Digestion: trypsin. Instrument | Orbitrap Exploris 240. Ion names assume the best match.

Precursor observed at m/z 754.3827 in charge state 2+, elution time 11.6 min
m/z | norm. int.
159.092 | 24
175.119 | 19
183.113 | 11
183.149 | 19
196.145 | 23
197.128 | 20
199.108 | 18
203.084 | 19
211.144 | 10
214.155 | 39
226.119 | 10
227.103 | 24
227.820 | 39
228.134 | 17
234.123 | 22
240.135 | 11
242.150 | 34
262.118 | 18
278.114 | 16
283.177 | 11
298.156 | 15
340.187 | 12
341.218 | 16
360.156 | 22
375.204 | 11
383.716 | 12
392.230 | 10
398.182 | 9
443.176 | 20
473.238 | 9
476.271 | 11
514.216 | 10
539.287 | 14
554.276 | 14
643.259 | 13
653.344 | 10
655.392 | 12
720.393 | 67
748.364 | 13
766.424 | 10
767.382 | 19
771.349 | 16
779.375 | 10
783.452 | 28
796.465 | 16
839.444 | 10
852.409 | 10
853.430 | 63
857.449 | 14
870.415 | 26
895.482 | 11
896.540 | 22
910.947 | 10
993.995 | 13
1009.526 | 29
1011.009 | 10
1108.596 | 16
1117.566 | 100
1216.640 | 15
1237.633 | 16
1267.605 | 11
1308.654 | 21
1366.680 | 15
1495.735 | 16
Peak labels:
175.119  y1 +R
779.375  y7
1117.566  y10 +PQI
278.114  b2 +YN
Assignment: YNIPQISTGDMLR
P(correct): 90%
Mods: none
Calculated mass: 1506.7501 Da
Intensity explained: 12%
Backbone bonds with an ion: 4 of 12
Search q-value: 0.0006
Precursor neutral mass: 1506.751 Da
Order not shown by the fragments: Y1-N2, P4-I6, S7-L12